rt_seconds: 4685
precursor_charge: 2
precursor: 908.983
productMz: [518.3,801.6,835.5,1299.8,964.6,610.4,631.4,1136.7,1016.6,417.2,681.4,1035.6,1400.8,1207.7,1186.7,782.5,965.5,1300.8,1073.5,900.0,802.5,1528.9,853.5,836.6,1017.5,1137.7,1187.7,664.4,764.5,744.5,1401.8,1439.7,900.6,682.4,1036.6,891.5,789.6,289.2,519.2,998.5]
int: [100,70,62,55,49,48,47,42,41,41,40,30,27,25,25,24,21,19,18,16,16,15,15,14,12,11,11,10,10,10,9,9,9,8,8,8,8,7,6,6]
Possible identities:
#1 (pyro)-QITGNLATAYGLITGANR, probability 99%
Molecular formula: C79H129N23O26 | Monoisotopic mass: 1815.9479 Da | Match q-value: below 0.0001 | Order taken from the database: Q1-L6, G15-A16, N17-R18
Marked peaks:
mz,ion
289.2,y(2)
417.2,y(4)
518.3,y(5)
519.2,y(5) isotope
610.4,b(6)
631.4,y(6)
664.4,b(7)-NH3
681.4,b(7)
682.4,b(7) isotope
744.5,y(7)
764.5,b(8)-H2O
782.5,b(8)
801.6,y(8)
802.5,y(8) isotope
835.5,b(9)-H2O
836.6,b(9)-H2O isotope
853.5,b(9)
900.0,p-H2O++
964.6,y(9)
965.5,y(9) isotope
998.5,b(10)-H2O
1016.6,b(10)
1017.5,b(10) isotope
1035.6,y(10)
1036.6,y(10) isotope
1073.5,b(11)
1136.7,y(11)
1137.7,y(11) isotope
1186.7,b(12)
1187.7,b(12) isotope
1207.7,y(12)
1299.8,b(13)
1300.8,b(13) isotope
1400.8,b(14)
1401.8,b(14) isotope
1528.9,b(16)

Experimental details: Organism: Cutibacterium granulosum DSM 20700. The peptides come from proteins digested with trypsin. For these measurements the instrument was Orbitrap Fusion Lumos and fragmentation was done by CID. The fragment scans are low resolution (about ±0.5 m/z).